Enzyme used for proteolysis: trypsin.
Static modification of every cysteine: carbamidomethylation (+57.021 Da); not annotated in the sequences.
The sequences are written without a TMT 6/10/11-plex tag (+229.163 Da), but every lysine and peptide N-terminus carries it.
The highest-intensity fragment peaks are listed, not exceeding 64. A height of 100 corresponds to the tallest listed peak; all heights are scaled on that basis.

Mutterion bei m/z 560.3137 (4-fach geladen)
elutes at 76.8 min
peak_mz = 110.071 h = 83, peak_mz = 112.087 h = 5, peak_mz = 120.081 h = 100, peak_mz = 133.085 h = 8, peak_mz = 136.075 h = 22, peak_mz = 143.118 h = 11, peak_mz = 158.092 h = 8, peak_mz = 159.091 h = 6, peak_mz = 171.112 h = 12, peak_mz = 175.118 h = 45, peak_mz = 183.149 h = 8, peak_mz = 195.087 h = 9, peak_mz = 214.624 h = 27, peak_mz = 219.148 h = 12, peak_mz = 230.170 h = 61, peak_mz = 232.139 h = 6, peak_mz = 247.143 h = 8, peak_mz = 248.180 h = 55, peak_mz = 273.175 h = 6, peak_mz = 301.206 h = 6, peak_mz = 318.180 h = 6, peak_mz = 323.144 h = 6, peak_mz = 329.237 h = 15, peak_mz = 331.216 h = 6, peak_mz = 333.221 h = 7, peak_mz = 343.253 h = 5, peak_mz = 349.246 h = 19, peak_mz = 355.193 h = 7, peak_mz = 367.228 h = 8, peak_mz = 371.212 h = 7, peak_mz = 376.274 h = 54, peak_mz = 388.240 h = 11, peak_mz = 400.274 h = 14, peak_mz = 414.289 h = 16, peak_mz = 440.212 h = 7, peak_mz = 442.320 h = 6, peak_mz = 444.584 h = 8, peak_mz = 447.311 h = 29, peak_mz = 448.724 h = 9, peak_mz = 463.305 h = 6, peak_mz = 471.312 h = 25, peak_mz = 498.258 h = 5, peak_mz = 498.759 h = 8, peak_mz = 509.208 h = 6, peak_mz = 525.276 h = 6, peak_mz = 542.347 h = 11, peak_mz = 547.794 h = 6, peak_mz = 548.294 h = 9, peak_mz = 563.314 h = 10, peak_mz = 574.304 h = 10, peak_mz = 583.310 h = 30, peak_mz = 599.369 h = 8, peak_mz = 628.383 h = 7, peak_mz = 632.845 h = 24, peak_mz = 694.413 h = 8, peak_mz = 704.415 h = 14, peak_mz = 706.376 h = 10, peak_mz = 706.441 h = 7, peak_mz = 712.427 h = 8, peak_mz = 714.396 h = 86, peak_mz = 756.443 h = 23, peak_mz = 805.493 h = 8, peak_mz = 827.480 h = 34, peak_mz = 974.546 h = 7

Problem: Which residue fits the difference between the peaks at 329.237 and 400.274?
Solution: The difference is 71.037, which corresponds to alanine (A), residue mass 71.037.

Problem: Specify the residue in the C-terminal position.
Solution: Arginine, i.e. R.

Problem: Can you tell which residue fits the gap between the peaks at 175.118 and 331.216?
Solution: The separation is 156.098, consistent with arginine (R) at residue mass 156.101.

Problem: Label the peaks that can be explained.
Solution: 175.118 (y1+ +R); 331.216 (y2+ +R); 388.240 (y3+ +G); 574.304 (y5+ +AD); 448.724 (y8++ +GHQ); 498.258 (y9++ +V); 547.794 (y10++ +V); 583.310 (y11++ +A); 632.845 (y12++ +V); 706.376 (y13++ +F); 329.237 (b1+ +V); 400.274 (b2+ +A); 471.312 (b3+ +A); 542.347 (b4+ +A); 599.369 (b5+ +G); 714.396 (b6+ +D); 827.480 (b7+ +L); 974.546 (b8+ +F); 158.092 (y1-NH3+); 371.212 (y3-NH3+); 440.212 (y8-NH3++); 143.118 (int. VA-CO); 171.112 (int. VA); 195.087 (int. GH); 219.148 (int. FV-CO); 247.143 (int. FV); 318.180 (int. FVA); 323.144 (int. GHQ); 110.071 (imm. H); 112.087 (imm. R-NH3); 120.081 (imm. F); 230.170 (whole tag)

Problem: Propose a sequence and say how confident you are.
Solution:
1. VAAAGDLFVAVVGHQADGRR	99%

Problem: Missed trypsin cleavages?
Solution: No cut occurred after R19, so the count is 1.

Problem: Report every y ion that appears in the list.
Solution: y1, y2, y3, y5, y8, y9, y10, y11, y12 and y13.

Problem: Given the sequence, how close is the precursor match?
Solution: The error is +1.1 ppm, given a calculated m/z of 560.3131.

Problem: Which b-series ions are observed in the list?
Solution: b1, b2, b3, b4, b5, b6, b7 and b8.